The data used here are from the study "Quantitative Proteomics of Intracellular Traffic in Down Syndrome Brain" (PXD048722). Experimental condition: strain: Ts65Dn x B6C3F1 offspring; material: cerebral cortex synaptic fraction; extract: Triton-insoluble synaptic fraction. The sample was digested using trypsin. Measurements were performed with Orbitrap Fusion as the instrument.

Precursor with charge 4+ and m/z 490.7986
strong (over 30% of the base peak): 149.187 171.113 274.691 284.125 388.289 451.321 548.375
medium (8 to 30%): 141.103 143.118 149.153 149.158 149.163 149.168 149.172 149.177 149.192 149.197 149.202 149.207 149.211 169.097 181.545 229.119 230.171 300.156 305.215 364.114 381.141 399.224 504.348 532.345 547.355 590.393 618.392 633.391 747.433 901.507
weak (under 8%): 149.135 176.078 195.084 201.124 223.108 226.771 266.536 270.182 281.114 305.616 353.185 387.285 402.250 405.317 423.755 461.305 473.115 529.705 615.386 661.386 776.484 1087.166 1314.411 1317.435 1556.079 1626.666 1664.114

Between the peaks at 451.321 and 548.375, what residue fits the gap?
The difference is 97.054, which corresponds to proline (P), residue mass 97.053.

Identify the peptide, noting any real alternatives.
- VAVEAK(+304.21)NPADLPK(+304.21) [0.99]

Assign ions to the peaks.
451.321 y1, 548.375 y2, 274.691 y2^2+, 776.484 y4, 171.113 b2, 270.182 b3, 399.224 b4, 143.118 a2, 284.125 int PAD, 300.156 int AVE, 618.392 int AK(+304.21)N, 633.391 int EAK(+304.21), 747.433 int EAK(+304.21)N, 305.215 cleaved tag

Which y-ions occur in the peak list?
y1, y2 and y4.

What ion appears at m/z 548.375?
The ion observed at m/z 548.375 is y2. It represents the last 2 residues (PK), charge 1+.

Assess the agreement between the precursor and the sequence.
The theoretical m/z is 490.7985, which gives an error of +0.1 ppm.